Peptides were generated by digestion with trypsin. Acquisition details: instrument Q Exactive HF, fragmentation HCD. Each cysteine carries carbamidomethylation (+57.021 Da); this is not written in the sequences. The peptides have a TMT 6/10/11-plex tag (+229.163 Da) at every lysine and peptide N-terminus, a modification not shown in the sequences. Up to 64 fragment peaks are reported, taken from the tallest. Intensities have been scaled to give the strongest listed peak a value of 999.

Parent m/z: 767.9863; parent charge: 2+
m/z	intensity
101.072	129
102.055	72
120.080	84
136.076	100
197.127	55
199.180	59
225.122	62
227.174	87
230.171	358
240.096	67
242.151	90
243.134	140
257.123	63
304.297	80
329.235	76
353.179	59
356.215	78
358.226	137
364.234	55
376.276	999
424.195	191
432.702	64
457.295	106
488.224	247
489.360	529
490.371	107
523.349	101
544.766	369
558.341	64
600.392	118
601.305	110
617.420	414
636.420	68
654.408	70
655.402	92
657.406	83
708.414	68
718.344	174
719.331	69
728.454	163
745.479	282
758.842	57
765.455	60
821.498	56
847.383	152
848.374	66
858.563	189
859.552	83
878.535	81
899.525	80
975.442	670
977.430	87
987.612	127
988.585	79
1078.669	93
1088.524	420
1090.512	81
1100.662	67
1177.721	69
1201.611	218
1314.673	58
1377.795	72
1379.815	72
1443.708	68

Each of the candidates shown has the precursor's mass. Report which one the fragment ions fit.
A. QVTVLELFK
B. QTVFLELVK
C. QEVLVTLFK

A: QVTVLELFK. Matches among the b and y ions: 10 for A, 4 for B and 6 for C.

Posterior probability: 99%
What each peak is: 376.276 y1 | 230.171 tag ion | 358.226 b1 | 101.072 immonium Q | 457.295 b2 | 523.349 y2 | 1078.669 y7 | 120.080 immonium F | 657.406 b4 | 878.535 y5 | 899.525 b6 | 356.215 internal-LEL | 102.055 immonium E | 1177.721 y8 | 636.420 y3 | 558.341 b3 | 765.455 y4